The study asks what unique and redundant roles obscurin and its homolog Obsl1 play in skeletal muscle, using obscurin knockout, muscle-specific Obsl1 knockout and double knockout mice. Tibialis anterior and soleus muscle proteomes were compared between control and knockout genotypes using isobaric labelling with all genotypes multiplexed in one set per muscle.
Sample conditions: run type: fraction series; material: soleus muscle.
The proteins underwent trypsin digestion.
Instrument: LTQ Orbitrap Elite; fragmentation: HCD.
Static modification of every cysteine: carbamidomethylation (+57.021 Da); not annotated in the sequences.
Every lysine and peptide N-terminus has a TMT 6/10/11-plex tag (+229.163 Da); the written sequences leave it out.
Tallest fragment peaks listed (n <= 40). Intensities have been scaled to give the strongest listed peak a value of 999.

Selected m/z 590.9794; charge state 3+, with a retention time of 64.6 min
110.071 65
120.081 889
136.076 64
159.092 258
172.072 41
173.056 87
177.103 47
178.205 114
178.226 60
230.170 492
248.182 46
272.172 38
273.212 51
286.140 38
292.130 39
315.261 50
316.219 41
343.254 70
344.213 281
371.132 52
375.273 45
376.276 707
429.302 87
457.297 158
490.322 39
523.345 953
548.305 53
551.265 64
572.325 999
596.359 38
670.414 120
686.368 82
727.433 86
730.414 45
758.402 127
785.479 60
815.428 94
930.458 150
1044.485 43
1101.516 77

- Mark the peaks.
  572.325: b3; 523.345: y2; 120.081: imm(F); 376.276: y1; 230.170: intact tag; 344.213: b1; 159.092: imm(W); 457.297: b2; 930.458: b6; 758.402: b4; 670.414: y3; 815.428: b5; 429.302: a2; 173.056: internal GD; 727.433: y4; 1101.516: b8; 730.414: a4; 1044.485: b7; 172.072: internal NG; 316.219: a1

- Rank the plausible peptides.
  NLDWGDNGFFK (99%)

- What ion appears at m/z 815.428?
  The ion b5 accounts for m/z 815.428: the first 5 residues (NLDWG), charge 1+.

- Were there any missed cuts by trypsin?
  It has none.